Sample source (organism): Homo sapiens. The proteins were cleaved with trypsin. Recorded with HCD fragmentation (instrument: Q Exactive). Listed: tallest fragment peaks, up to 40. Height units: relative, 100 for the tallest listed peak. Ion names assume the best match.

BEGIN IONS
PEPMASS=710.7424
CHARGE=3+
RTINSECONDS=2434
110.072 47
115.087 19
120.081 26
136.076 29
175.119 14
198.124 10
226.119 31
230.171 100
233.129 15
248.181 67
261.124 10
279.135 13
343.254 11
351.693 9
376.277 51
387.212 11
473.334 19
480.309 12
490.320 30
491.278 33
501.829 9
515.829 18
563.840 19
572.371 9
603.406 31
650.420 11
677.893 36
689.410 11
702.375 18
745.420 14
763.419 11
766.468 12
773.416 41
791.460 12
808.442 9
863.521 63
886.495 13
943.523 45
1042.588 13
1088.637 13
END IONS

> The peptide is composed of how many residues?
Residues: 15.

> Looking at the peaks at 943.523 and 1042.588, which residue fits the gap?
A difference of 99.065 is observed; it matches valine (V), residue mass 99.068.

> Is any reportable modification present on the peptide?
Yes (a TMT 6/10/11-plex tag on the N-terminus and a TMT 6/10/11-plex tag on K15).

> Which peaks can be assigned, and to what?
* 120.081 = Imm-F
* 136.076 = Imm-Y
* 198.124 = int PQ-28
* 226.119 = int PQ
* 230.171 = cleaved tag
* 233.129 = int PY-28
* 261.124 = int PY
* 376.277 = y1
* 490.320 = y2
* 491.278 = b2
* 603.406 = y3
* 702.375 = b4
* 745.420 = a5
* 766.468 = y4
* 773.416 = b5
* 863.521 = y5
* 886.495 = b6
* 943.523 = b7
* 1042.588 = b8
* 1088.637 = y7

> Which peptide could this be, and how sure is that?
(tmt)-FNPNAIGVPQPYLNK(tmt)
Certainty: 99%